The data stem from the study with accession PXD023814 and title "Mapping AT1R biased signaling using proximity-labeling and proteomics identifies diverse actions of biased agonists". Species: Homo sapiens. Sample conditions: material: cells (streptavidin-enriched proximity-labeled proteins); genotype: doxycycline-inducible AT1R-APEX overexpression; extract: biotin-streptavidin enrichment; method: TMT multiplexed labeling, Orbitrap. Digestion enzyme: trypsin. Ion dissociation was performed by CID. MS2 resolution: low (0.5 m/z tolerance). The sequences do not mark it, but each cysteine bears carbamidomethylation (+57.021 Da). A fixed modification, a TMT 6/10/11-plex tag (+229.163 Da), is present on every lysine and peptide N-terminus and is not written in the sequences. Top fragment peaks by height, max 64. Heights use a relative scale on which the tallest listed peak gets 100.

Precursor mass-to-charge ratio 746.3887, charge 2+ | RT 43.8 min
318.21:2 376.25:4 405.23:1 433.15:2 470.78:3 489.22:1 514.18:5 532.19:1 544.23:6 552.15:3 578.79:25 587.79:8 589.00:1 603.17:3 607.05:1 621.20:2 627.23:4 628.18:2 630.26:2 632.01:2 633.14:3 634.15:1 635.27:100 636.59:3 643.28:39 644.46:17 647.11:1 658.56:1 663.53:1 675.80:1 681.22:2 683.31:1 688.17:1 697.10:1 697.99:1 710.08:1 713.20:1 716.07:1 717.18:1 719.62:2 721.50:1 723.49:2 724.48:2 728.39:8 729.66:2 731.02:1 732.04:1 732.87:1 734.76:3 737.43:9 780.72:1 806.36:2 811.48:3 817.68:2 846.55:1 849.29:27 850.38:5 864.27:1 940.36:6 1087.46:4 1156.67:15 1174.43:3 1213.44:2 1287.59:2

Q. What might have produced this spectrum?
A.
1. GEAGVPAEFSIW (99%)

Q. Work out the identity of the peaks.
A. 552.15 y4; 849.29 y7; 544.23 b4; 643.28 b5; 811.48 b7; 940.36 b8; 1087.46 b9; 1174.43 b10; 1156.67 b10-H2O; 737.43 p-H2O^2; 644.46 b5 iso1; 850.38 y7 iso1